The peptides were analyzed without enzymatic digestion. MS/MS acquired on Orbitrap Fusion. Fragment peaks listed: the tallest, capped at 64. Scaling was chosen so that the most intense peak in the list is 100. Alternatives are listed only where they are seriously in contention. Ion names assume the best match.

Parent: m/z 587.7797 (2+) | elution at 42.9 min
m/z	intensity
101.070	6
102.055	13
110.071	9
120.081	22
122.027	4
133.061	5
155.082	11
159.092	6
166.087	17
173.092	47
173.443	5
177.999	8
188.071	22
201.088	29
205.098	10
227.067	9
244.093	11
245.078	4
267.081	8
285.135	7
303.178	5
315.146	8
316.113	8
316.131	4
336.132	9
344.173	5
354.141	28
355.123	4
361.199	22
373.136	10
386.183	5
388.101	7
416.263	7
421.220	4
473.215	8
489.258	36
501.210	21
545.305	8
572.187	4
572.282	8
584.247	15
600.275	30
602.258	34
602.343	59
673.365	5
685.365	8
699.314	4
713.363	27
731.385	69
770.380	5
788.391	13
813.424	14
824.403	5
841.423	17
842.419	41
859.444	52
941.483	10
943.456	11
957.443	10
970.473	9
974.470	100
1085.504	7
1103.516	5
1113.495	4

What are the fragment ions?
{"Imm-Q": 101.07, "Imm-E": 102.06, "Imm-W": 159.09, "a2": 173.09, "b2": 201.09, "y1": 205.10, "internal-ED-H2O": 227.07, "internal-DQ": 244.09, "internal-ED": 245.08, "b3": 316.11, "y2-NH3": 344.17, "internal-EDQ-H2O": 355.12, "y2": 361.20, "internal-EDQ": 373.14, "y6-H2O^2+": 421.22, "y3": 489.26, "y4": 602.34, "y5": 731.39, "y6-NH3": 842.42, "y6": 859.44, "y7-NH3": 957.44, "y7": 974.47, "y8-H2O": 1085.50, "y8": 1103.52}

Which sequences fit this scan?
AEDQELQRW
Conf.: confident